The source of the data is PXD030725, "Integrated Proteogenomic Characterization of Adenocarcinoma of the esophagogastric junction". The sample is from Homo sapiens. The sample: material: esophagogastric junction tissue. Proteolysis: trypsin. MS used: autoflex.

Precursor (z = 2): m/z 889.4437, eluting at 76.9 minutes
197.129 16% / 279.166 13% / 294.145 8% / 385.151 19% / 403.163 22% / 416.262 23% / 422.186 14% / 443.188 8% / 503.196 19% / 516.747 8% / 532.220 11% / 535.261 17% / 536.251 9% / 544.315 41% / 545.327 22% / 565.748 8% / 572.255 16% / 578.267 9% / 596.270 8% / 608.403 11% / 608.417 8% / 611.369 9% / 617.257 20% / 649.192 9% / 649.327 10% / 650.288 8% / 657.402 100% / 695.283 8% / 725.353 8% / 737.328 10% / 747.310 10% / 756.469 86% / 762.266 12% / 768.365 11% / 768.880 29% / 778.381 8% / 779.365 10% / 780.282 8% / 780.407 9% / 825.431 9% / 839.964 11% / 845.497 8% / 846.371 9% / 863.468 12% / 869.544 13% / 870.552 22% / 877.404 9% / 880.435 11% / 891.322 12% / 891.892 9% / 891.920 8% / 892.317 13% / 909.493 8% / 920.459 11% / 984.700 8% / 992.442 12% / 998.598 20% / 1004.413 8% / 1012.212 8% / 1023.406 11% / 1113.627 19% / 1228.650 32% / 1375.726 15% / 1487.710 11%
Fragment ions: {"416.262": "y3+ +QLR", "544.315": "y4+ +Q", "657.402": "y5+ +L", "756.469": "y6+ +V", "869.544": "y7+ +L", "998.598": "y8+ +E", "1113.627": "y9+ +D", "1228.650": "y10+ +D", "1375.726": "y11+ +F", "768.365": "y12++ +C[Carbamidomethyl]", "403.163": "b3+ +ELC[Carbamidomethyl]", "780.282": "b6+ +FDD", "385.151": "b3-H2O+", "532.220": "b4-H2O+", "762.266": "b6-H2O+", "891.322": "b7-H2O+", "1004.413": "b8-H2O+", "880.435": "p-H2O++", "892.317": "b7-H2O+ isotope"}
Plausible peptides:
1. ELC[Carbamidomethyl]FDDELVLQQLR (99%)
Calculated monoisotopic mass: 1776.8716 Da; Mass error: +0.7 ppm; Explained intensity: 48%; Bonds covered: 10 of 13; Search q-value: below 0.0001; Measured neutral mass: 1776.873 Da; Order taken from the database: E1-L2, Q12-R14